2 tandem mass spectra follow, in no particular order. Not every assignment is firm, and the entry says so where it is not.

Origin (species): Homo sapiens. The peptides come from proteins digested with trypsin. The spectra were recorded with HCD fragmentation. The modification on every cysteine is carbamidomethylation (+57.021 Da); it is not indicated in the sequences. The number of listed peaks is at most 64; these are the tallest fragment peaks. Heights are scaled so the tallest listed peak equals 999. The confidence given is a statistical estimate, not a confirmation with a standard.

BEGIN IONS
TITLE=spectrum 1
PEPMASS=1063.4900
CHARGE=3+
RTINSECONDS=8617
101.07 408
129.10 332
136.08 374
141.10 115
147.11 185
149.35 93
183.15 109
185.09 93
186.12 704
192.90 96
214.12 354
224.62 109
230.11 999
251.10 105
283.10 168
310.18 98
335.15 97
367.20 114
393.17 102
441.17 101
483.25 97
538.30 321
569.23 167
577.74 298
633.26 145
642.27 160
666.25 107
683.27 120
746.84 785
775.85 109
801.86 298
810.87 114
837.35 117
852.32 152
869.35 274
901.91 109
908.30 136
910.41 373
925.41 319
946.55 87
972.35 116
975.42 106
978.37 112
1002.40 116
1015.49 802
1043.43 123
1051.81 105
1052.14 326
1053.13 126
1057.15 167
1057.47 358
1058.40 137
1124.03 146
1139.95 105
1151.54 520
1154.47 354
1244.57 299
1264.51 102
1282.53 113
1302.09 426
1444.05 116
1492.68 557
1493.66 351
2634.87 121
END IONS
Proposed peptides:
- QTNNQNWGSQPIAQQPLQGGDHSGNYGYK via the M+1 peak: 0.75
- QTNNQN[Deamidated]WGSQPIAQQPLQGGDHSGNYGYK: 0.15
Measured neutral mass: 3187.448 Da (M+1 peak)
Peak identities (best match): 147.11: y1; 310.18: y2; 367.20: y3; 925.41: y8; 1154.47: y11; 577.74: y11^2; 1282.53: y12; 1492.68: y14; 746.84: y14^2; 810.87: y15^2; 910.41: y17^2; 1015.49: y19^2; 1151.54: y22^2; 1244.57: y23^2; 230.11: b2; 129.10: y1-H2O; 633.26: y12-NH3^2; 801.86: y15-H2O^2; 901.91: y17-NH3^2; 441.17: b4-NH3; 569.23: b5-NH3; 683.27: b6-NH3; 869.35: b7-NH3; 101.07: a1; 1057.15: parent-H2O^3; 1057.47: parent-NH3^3; 538.30: internal-PIAQQ; 136.08: immonium Y

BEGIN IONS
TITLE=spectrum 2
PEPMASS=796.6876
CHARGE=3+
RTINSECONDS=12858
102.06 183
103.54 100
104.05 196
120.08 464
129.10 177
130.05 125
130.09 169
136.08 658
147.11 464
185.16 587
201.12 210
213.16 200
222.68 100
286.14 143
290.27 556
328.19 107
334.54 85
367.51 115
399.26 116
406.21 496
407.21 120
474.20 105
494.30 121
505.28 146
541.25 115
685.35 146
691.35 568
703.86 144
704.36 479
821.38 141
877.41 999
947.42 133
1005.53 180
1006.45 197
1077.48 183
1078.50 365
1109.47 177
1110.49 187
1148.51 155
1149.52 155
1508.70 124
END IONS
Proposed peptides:
- LVDVEEM[Oxidation]NYMAAEGEGEVCVK: 0.75
- LVDVEEMNYM[Oxidation]AAEGEGEVCVK: 0.25
Measured neutral mass: 2387.041 Da
Peak identities (best match): 147.11: y1; 406.21: y3; 505.28: y4; 691.35: y6; 877.41: y8; 1006.45: y9; 1077.48: y10; 1148.51: y11; 213.16: b2; 328.19: b3; 685.35: b6; 1109.47: b9; 129.10: y1-H2O; 130.09: y1-NH3; 185.16: a2; 286.14: internal-GEV; 102.06: immonium E; 104.05: immonium M; 136.08: immonium Y